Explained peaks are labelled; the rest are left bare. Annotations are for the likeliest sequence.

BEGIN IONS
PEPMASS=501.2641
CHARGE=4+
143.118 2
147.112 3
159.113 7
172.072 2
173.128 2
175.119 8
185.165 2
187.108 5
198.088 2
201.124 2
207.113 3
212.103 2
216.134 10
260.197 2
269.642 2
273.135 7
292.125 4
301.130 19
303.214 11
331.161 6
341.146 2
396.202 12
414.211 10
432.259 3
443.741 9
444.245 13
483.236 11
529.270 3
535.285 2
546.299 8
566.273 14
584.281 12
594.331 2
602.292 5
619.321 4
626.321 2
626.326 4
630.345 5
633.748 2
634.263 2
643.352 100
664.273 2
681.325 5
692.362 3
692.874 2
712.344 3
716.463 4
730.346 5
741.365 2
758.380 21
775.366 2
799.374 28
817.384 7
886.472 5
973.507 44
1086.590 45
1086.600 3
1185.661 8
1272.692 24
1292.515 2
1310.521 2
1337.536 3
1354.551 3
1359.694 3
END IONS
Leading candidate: unknown

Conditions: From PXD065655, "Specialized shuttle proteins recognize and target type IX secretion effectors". Organism(s): Flavobacterium johnsoniae. The sample: strain: CJ1827 (streptomycin-resistant derivative of ATCC 17061); material: cell lysate; medium: Casitone Yeast Extract (CYE); extract: anti-GFP co-immunoprecipitation after DSSO cross-linking. The digesting enzyme was trypsin. Instrument for these spectra: Q Exactive Plus. The peak lists were processed by MaxQuant, which moves fragments of known charge to their 1+ m/z.